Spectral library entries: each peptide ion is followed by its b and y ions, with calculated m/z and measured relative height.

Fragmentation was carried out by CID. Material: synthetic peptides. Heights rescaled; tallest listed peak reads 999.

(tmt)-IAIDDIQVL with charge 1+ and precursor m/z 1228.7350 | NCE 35
(414.291,60) = b(2) / (527.375,80) = b(3) / (642.402,310) = b(4) / (757.429,749) = b(5) / (870.513,380) = b(6) /
(998.572,809) = b(7) / (1097.640,999) = b(8)

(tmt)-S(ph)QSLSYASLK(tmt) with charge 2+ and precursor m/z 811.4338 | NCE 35
(376.276,699) = y(1) / (397.169,240) = b(1) / (489.360,280) = y(2) / (505.808,10) = y(7)++ / (525.227,40) = b(2) /
(576.392,659) = y(3) / (612.259,60) = b(3) / (613.353,10) = y(9)++ / (647.429,639) = y(4) / (725.343,140) = b(4) /
(897.524,999) = y(6) / (975.439,50) = b(6) / (1010.608,430) = y(7) / (1046.476,290) = b(7) / (1097.640,390) = y(8) /
(1225.699,509) = y(9) / (1246.592,80) = b(9)

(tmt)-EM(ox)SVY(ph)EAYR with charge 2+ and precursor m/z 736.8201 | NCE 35
(338.182,509) = y(2) / (359.213,879) = b(1) / (391.149,40) = y(5)++ / (409.219,959) = y(3) / (484.200,30) = y(7)++ /
(506.248,480) = b(2) / (538.262,90) = y(4) / (557.717,10) = y(8)++ / (593.280,160) = b(3) / (692.349,689) = b(4) /
(781.292,450) = y(5) / (880.360,240) = y(6) / (935.378,290) = b(5) / (967.392,999) = y(7) / (1064.421,749) = b(6) /
(1114.427,589) = y(8) / (1135.458,739) = b(7) / (1298.521,659) = b(8)

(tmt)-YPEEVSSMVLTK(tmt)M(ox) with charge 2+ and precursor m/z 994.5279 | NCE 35
(393.234,856) = b(1) / (619.329,285) = b(3) / (624.359,143) = y(3) / (737.443,143) = y(4) / (748.371,571) = b(4) /
(749.888,285) = y(11)++ / (836.511,143) = y(5) / (847.440,428) = b(5) / (912.005,999) = b(12)++ / (934.472,285) = b(6) /
(1141.616,285) = y(8) / (1152.544,285) = b(8) / (1240.684,143) = y(9) / (1251.613,428) = b(9) / (1364.697,285) = b(10) /
(1369.727,143) = y(10) / (1595.822,714) = y(12)

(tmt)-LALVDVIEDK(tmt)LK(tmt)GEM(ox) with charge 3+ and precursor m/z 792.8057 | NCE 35
(343.254,180) = b(1) / (414.291,236) = b(2) / (527.375,250) = b(3) / (590.362,971) = y(6)++ / (626.444,236) = b(4) /
(647.876,180) = y(7)++ / (709.375,180) = y(4) / (712.397,97) = y(8)++ / (741.471,999) = b(5) / (768.939,111) = y(9)++ /
(777.979,250) = b(10)++ / (818.473,430) = y(10)++ / (822.459,56) = y(5) / (834.521,250) = b(11)++ / (840.539,222) = b(6) /
(875.987,180) = y(11)++ / (925.521,208) = y(12)++ / (953.623,153) = b(7) / (982.063,236) = y(13)++ / (1013.150,69) = b(12)++ /
(1017.581,388) = y(14)++ / (1041.661,208) = b(13)++ / (1082.666,194) = b(8) / (1106.182,28) = b(14)++ / (1179.717,28) = y(6) /
(1197.693,638) = b(9) / (1294.744,28) = y(7)

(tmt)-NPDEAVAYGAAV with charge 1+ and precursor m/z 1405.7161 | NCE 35
(441.266,10) = b(2) / (556.293,330) = b(3) / (685.335,280) = b(4) / (756.373,440) = b(5) / (855.441,759) = b(6) /
(926.478,909) = b(7) / (1062.510,90) = y(11) / (1089.541,919) = b(8) / (1146.563,480) = b(9) / (1217.600,999) = b(10) /
(1288.637,909) = b(11)